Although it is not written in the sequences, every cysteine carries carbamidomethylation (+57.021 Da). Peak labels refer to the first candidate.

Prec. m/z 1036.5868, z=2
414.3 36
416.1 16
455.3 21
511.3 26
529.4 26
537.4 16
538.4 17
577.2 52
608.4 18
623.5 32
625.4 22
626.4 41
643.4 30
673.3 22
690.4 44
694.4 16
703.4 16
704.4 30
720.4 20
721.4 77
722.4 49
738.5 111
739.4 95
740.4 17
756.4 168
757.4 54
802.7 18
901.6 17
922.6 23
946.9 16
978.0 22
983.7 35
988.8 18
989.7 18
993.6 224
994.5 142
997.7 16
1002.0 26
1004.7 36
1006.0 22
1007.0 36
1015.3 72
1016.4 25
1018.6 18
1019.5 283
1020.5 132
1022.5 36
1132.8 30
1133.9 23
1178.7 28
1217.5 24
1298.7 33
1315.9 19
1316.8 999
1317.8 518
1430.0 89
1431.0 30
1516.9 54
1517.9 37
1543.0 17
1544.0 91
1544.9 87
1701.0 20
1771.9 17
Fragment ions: 802.7 = y8, 1132.8 = y12, 1316.8 = y14, 1430.0 = y15, 1544.0 = y16, 529.4 = b5, 643.4 = b6, 756.4 = b7, 997.7 = b10, 1298.7 = y14-H2O, 511.3 = b5-H2O, 625.4 = b6-H2O, 626.4 = b6-NH3, 738.5 = b7-H2O, 922.6 = b9-H2O, 757.4 = b7 isotope, 1133.9 = y12 isotope, 1317.8 = y14 isotope, 1431.0 = y15 isotope, 1544.9 = y16 isotope
Possible peptides:
  TTVNINIPSGSSVSAIASILK | 90%
Modifications: none
Molecular formula: C90H158N24O31
Monoisotopic mass: 2071.1525 Da
Precursor mass error: +3.2 ppm
Cleavages seen: 6 of 20
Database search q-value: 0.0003
Protein match: Endolytic murein transglycosylase (mltG, O34758)
Residues: 48-68
Species: Bacillus subtilis
Residues whose order the peaks leave open: T1-I5, P8-S9, S11-V13, S14-K21

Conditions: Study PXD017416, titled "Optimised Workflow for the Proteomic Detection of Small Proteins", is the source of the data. The sample comes from Bacillus subtilis subsp. subtilis str. 168. Experimental condition: strain: 168 trp+; material: cells; extract: Lys-C digest; method: LTQ Orbitrap Elite, CID. Fragmentation type: CID. Expect fragment mass errors of up to 0.5 m/z.